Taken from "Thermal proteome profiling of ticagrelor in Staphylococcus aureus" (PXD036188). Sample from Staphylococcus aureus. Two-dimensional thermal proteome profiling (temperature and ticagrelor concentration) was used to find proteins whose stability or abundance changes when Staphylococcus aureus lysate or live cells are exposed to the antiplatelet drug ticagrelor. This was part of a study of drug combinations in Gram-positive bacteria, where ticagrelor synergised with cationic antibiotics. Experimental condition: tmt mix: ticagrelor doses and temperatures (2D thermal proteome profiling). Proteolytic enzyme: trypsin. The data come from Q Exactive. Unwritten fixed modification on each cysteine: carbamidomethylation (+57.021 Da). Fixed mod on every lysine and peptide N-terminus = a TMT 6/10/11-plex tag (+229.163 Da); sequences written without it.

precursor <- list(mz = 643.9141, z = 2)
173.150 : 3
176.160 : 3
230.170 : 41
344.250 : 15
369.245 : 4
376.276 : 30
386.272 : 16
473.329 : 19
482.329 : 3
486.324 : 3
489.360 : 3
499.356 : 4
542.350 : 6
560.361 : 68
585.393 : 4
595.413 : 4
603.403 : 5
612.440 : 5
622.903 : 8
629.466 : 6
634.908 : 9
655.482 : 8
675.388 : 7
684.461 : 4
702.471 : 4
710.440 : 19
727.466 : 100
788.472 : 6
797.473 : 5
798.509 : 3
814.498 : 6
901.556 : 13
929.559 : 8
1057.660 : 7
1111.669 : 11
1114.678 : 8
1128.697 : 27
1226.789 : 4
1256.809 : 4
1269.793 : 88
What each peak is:
727.466 → b4
560.361 → y3
230.170 → intact tag
376.276 → y1
710.440 → b4-17
473.329 → y2
386.272 → b1
901.556 → y6
634.908 → precursor-18^2
675.388 → y4
542.350 → y3-18
814.498 → b5
788.472 → y5
612.440 → b3
797.473 → b5-17
499.356 → b2
595.413 → b3-17
482.329 → b2-17
Peptide: RLIDSPK (confident, 99%)
Molecular formula: C52[13C]8H105N13[15N]2O15 | Matched intensity: 61% | Protein's organism: Staphylococcus aureus